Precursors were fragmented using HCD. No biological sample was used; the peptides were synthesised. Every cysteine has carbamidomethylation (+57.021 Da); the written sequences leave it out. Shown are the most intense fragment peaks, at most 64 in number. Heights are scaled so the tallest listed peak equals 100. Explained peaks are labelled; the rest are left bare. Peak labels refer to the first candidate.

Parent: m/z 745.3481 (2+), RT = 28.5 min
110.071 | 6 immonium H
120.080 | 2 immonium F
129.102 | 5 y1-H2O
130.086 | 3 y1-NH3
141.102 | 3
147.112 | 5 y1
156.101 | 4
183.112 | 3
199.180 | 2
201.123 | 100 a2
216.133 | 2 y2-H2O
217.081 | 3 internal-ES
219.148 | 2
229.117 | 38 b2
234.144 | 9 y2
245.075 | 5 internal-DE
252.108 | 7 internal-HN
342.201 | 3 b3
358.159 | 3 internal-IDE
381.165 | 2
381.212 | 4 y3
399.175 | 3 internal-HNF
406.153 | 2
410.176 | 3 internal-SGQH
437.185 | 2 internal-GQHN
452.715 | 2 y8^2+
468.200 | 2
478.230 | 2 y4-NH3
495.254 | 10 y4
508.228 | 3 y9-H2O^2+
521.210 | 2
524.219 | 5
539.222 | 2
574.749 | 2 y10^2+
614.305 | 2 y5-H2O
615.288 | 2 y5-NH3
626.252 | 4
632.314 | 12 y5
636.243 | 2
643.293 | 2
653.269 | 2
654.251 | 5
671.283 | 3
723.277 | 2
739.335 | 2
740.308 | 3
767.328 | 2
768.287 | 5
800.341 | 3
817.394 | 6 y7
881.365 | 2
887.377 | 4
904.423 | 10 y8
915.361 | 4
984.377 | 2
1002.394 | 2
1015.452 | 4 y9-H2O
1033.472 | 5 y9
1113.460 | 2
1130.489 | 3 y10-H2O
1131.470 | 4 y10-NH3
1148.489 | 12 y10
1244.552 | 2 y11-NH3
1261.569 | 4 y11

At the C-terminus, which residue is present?
K, that is, lysine.

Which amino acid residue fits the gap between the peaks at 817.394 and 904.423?
The match is serine (S): gap 87.029, residue mass 87.032.

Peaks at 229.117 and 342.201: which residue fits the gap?
Gap of 113.084 observed, consistent with residue mass 113.084 for leucine or isoleucine (L/I).

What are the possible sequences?
DIIDESGQHNFSK
Match confidence: firm
Other contenders: none